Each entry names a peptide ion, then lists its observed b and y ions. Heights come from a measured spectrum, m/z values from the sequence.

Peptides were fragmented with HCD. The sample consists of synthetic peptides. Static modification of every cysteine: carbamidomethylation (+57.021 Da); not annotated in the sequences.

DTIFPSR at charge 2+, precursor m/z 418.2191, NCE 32
619.356   45 y5
506.272   100 y4
359.204   74 y3
330.166   2 b3
262.151   3 y2
253.640   3 y4(2+)
217.082   20 b2
175.119   24 y1

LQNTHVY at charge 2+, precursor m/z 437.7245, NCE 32
761.358   65 y6
633.299   100 y5
594.299   28 b5
519.256   33 y4
418.208   78 y3
356.193   6 b3
297.653   20 b5(2+)
281.150   24 y2
242.150   65 b2
182.081   40 y1

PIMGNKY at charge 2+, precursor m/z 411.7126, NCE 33
725.365   39 y6
612.281   100 y5
513.249   5 b5
481.241   39 y4
424.219   13 y3
399.206   12 b4
342.185   7 b3
310.176   70 y2
211.144   88 b2
182.081   81 y1

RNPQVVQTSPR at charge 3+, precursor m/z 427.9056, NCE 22
822.458   2 b7
786.447   3 y7
694.399   15 b6
687.378   19 y6
595.331   93 b5
588.310   100 y5
496.263   48 b4
462.257   4 b8(2+)
460.251   46 y4
411.733   2 b7(2+)
359.204   11 y3
347.703   13 b6(2+)
344.193   8 y6(2+)
298.169   38 b5(2+)
294.659   7 y5(2+)
272.172   5 y2
271.151   5 b2
248.635   26 b4(2+)
230.629   2 y4(2+)
175.119   1 y1

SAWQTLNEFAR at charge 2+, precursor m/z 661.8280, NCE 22
1164.580   5 y9
1148.537   2 b10
1077.500   1 b9
978.500   45 y8
930.432   3 b8
850.442   77 y7
801.389   2 b7
749.394   35 y6
687.346   7 b6
636.310   39 y5
618.312   3 y10(2+)
582.793   100 y9(2+)
522.267   10 y4
489.754   7 y8(2+)
473.214   16 b4
393.224   12 y3
345.156   32 b3
246.156   10 y2
175.119   8 y1
159.076   6 b2

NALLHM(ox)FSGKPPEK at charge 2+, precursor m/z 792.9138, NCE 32
1173.572   14 y10
1115.567   24 b10
1036.513   14 y9
889.478   16 y8
843.418   8 b7
742.409   10 y7
719.861   8 b13(2+)
696.350   10 b6
643.832   16 y11(2+)
587.290   18 y10(2+)
549.314   18 b5
470.261   100 y4
412.255   9 b4
373.208   21 y3
299.171   39 b3
186.087   16 b2
147.113   17 y1

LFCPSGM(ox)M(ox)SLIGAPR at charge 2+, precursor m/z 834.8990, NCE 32
1408.638   7 y13
1248.608   57 y12
1151.555   11 y11
1064.523   16 y10
1007.501   2 y9
860.466   14 y8
713.430   22 y7
704.823   34 y13(2+)
626.398   14 y6
624.807   100 y12(2+)
576.281   2 y11(2+)
513.314   29 y5
421.190   32 b3
400.230   73 y4
343.209   10 y3
272.172   46 y2
261.160   42 b2
175.119   7 y1

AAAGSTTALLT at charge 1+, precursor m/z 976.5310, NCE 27
857.473   33 b10
834.457   2 y9
744.389   100 b9
631.305   85 b8
560.267   39 b7
518.318   4 y5
459.220   9 b6
417.271   1 y4
358.172   10 b5
346.234   2 y3
271.140   9 b4
233.150   3 y2
214.119   2 b3
143.081   1 b2

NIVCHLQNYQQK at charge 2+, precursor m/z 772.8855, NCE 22
1398.658   5 b11
1317.637   6 y10
1270.600   7 b10
1218.568   35 y9
1142.541   18 b9
1058.538   30 y8
979.478   14 b8
921.479   25 y7
865.435   18 b7
808.395   27 y6
737.376   23 b6
715.864   7 y11(2+)
699.833   14 b11(2+)
680.336   22 y5
659.322   100 y10(2+)
624.292   19 b5
609.788   38 y9(2+)
566.293   15 y4
487.233   6 b4
403.230   14 y3
327.203   26 b3
275.171   21 y2
228.134   30 b2
147.113   7 y1

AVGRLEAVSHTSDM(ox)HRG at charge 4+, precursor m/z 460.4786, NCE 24
819.341   2 y7
718.294   2 y6
697.399   1 b7
662.336   2 b13(2+)
626.362   2 b6
607.273   2 y11(2+)
589.957   21 y16(3+)
556.934   100 y15(3+)
522.220   4 y9(2+)
478.704   2 y8(2+)
410.174   2 y7(2+)
258.621   3 y4(2+)
171.113   6 b2

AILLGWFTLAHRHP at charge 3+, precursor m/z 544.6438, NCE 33
1221.628   11 y10
978.527   29 y8
831.458   24 y7
730.411   11 y6
724.401   100 y12(2+)
667.859   74 y11(2+)
617.327   27 y5
611.317   100 y10(2+)
582.807   15 y9(2+)
546.290   19 y4
489.767   21 y8(2+)
409.231   13 y3
298.213   32 b3
185.128   74 b2
116.071   23 y1

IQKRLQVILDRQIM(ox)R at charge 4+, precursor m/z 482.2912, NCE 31
605.024   100 y14(3+)
580.334   6 y9(2+)
562.338   90 y13(3+)
535.670   4 b13(3+)
530.800   10 y8(2+)
526.346   6 b4
519.640   7 y12(3+)
490.324   1 b8(2+)
474.258   8 y7(2+)
360.203   7 y5(2+)
242.150   10 b2
175.119   5 y1

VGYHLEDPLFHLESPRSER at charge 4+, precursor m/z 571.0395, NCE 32
1171.578   3 b10
1024.510   8 b9
973.506   2 y8
912.966   4 y15(2+)
911.426   6 b8
860.422   1 y7
856.424   8 y14(2+)
814.373   44 b7
791.902   6 y13(2+)
734.389   22 y12(2+)
731.379   3 y6
728.027   3 y18(3+)
709.020   1 y17(3+)
699.346   6 b6
685.862   21 y11(2+)
654.822   1 b11(2+)
654.666   11 y16(3+)
629.320   100 y10(2+)
608.979   5 y15(3+)
571.285   43 y14(3+)
570.303   9 b5
555.786   76 y9(2+)
528.271   4 y13(3+)
489.928   71 y12(3+)
487.257   43 y8(2+)
457.577   4 y11(3+)
457.219   10 b4
456.217   5 b8(2+)
430.715   11 y7(2+)
419.883   15 y10(3+)
407.690   5 b7(2+)
391.194   2 y3
370.860   24 y9(3+)
366.193   11 y6(2+)
175.119   9 y1
157.097   2 b2

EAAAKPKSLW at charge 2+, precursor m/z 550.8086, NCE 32
900.530   32 y8
896.520   22 b9
829.493   26 y7
783.436   9 b8
758.456   32 y6
630.361   100 y5
533.308   10 y4
450.769   28 y8(2+)
415.250   5 y7(2+)
379.732   4 y6(2+)
343.161   10 b4
318.181   19 y2
272.124   27 b3
205.097   69 y1
201.087   35 b2